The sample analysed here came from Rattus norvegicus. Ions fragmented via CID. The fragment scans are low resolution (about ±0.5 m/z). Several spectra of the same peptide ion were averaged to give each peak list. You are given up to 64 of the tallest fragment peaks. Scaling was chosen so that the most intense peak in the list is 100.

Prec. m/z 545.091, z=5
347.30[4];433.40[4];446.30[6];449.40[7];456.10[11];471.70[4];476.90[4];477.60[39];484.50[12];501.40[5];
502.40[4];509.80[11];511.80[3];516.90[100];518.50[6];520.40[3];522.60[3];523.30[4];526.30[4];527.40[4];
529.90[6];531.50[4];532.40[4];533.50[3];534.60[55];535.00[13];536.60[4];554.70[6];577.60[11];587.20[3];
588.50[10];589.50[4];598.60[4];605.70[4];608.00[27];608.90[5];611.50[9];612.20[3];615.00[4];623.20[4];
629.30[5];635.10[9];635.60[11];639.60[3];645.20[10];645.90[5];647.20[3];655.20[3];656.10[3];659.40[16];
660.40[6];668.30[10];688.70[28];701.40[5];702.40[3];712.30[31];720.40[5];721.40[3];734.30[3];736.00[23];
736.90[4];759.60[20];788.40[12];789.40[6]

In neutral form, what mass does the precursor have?
2720.419 Da, i.e. (m/z − 1.00728) × 5.

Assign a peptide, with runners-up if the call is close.
Q(pyro)GTHITVVAHSRPVGHC(cam)LEAAAVLSK (0.99)

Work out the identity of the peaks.
347.30 -> y3 | 446.30 -> y4 | 588.50 -> y6 | 589.50 -> y6 M+1 | 611.50 -> y17³⁺ | 659.40 -> y7 | 660.40 -> y7 M+1 | 668.30 -> y19³⁺ | 712.30 -> b20³⁺ | 720.40 -> b7 | 736.00 -> b21³⁺ | 759.60 -> b22³⁺ | 788.40 -> y8 | 789.40 -> y8 M+1

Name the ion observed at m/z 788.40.
That peak, m/z 788.40, is y8: the last 8 residues (EAAAVLSK), charge 1+.

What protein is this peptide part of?
Pyruvate dehydrogenase E1 component subunit beta, mitochondrial (Pdhb, P49432), residues 233 to 258.